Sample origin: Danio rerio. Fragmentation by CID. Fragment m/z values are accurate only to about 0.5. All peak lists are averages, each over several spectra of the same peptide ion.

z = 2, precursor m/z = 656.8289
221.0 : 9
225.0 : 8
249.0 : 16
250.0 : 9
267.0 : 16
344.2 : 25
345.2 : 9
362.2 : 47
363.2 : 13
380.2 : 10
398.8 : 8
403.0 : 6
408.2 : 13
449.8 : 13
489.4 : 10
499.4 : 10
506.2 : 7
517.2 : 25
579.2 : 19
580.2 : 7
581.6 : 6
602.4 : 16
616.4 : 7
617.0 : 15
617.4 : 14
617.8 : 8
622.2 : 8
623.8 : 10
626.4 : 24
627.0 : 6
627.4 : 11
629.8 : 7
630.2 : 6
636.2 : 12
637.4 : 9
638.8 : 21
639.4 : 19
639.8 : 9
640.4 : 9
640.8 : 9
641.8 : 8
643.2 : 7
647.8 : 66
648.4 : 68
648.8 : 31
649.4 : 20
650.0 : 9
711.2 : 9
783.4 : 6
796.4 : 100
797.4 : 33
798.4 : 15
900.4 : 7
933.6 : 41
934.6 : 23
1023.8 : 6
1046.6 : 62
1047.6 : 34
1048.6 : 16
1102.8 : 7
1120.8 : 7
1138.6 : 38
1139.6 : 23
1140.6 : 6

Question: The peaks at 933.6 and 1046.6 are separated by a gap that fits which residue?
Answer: The spacing of 113.0 matches leucine or isoleucine (L/I), whose residue mass is 113.1.

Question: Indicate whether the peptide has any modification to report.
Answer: None to report.

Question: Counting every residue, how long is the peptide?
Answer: The peptide has 11 residues.

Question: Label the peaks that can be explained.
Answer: y5 (602.4) | y7 (796.4) | y7++ (398.8) | y8 (933.6) | y9 (1046.6) | b2 (267.0) | b3 (380.2) | b4 (517.2) | b6 (711.2) | b9 (1023.8) | b10 (1138.6) | b2-H2O (249.0) | b3-H2O (362.2) | b4-H2O (499.4) | b5-H2O (636.2) | a4 (489.4) | precursor-H2O++ (647.8) | b3-H2O iso1 (363.2) | y7 iso1 (797.4) | y8 iso1 (934.6) | y9 iso1 (1047.6) | b10 iso1 (1139.6)

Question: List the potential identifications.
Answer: HELHHGAQLDR [99%]